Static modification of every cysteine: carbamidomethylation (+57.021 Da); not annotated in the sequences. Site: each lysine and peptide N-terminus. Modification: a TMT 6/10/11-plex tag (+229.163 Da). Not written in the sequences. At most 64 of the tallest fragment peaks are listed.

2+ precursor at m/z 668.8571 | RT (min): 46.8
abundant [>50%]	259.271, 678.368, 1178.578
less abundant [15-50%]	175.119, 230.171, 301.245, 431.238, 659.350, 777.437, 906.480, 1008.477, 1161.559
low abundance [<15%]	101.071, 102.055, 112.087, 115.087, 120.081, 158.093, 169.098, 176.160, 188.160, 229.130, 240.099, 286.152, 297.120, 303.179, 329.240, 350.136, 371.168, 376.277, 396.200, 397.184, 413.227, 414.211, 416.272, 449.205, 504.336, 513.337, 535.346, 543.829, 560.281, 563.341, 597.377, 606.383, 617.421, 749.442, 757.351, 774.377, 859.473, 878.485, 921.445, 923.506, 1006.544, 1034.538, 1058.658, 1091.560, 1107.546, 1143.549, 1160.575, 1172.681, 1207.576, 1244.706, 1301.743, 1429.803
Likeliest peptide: VSFDVEQGAR (99%)
Chemical formula: C55[13C]4H94N15[15N]O19
Theoretical neutral mass: 1335.6986 Da
Bond coverage: 9 of 9
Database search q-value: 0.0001
Protein: Cold shock protein CspC (cspC, P39158)
Protein positions: 47-56
Annotated peaks:
imm Q 101.071
imm E 102.055
imm R-NH3 112.087
imm F 120.081
y1-NH3 158.093
y1 175.119
y2-NH3 229.130
whole tag 230.171
y3-NH3 286.152
a1 301.245
y3 303.179
b1 329.240
int. SFD 350.136
y4-H2O 413.227
y4-NH3 414.211
b2 416.272
y4 431.238
int. SFDV 449.205
a3 535.346
y5 560.281
b3 563.341
y6 659.350
b4 678.368
a5 749.442
y7-NH3 757.351
y7 774.377
b5 777.437
a6 878.485
b6 906.480
y8 921.445
a7 1006.544
y9 1008.477
b7 1034.538
b8 1091.560

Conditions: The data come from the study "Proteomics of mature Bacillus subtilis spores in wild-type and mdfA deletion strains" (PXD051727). Sample species: Bacillus subtilis PY79. Conditions of this sample: strain: PY79; material: mature spores; extract: high pH reversed-phase peptide fraction; fraction: 3. Protein digestion was performed with trypsin. Mass spectrometer used: Orbitrap Fusion.